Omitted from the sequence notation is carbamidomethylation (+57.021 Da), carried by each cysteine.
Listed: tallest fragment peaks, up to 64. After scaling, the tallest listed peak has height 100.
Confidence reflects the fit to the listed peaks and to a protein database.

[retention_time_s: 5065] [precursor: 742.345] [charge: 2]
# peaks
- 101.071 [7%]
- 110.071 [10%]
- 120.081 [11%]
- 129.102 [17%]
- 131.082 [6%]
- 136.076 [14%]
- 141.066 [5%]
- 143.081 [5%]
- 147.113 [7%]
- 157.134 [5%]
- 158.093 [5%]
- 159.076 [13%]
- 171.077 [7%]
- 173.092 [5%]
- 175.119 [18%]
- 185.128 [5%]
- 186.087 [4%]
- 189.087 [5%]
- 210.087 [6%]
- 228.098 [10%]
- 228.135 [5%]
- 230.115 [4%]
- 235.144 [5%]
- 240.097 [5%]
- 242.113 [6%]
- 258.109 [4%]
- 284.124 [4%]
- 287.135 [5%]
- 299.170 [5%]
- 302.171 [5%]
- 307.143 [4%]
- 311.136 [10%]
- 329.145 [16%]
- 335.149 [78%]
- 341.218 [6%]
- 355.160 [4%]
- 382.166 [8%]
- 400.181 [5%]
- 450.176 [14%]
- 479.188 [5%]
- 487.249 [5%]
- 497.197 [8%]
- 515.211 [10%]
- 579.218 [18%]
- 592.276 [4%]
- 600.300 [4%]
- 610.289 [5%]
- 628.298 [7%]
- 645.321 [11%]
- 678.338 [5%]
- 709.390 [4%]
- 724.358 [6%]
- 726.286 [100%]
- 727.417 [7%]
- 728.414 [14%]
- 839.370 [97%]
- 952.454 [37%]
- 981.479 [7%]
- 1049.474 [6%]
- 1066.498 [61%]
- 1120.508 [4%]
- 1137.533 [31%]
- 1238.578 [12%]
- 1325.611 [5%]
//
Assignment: ASSTANLIFEDCR
Chance of being right: 99%
Modified residues: only the fixed ones
Molecular formula: C61H98N18O23S
Calculated monoisotopic mass: 1482.6773 Da
Explained intensity: 75%
Bond coverage: 11 of 12
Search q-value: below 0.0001
Source protein: Short-chain specific acyl-CoA dehydrogenase, mitochondrial (Acads, Q07417)
Organism: Mus musculus
Stretches of unproven order: A1-S2
Peak assignments:
120.081	immonium F
131.082	a2
141.066	b2-H2O
158.093	y1-NH3
159.076	b2
171.077	int. ST-H2O
173.092	int. TA
175.119	y1
186.087	int. AN
189.087	int. ST
228.098	b3-H2O
228.135	int. NL
287.135	int. TAN
299.170	int. ANL
329.145	b4-H2O
335.149	y2
341.218	int. NLI
400.181	b5-H2O
450.176	y3
515.211	b6-NH3
579.218	y4
628.298	b7-NH3
645.321	b7
726.286	y5
839.370	y6
952.454	y7
1049.474	y8-NH3
1066.498	y8
1120.508	y9-NH3
1137.533	y9
1238.578	y10
1325.611	y11

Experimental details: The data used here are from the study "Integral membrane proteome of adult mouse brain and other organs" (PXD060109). Sampled organism(s): Mus musculus. Sample details: genotype: wild type; material: heart; extract: integral membrane fraction (carbonate-extracted); time: adult. Cleaved with trypsin.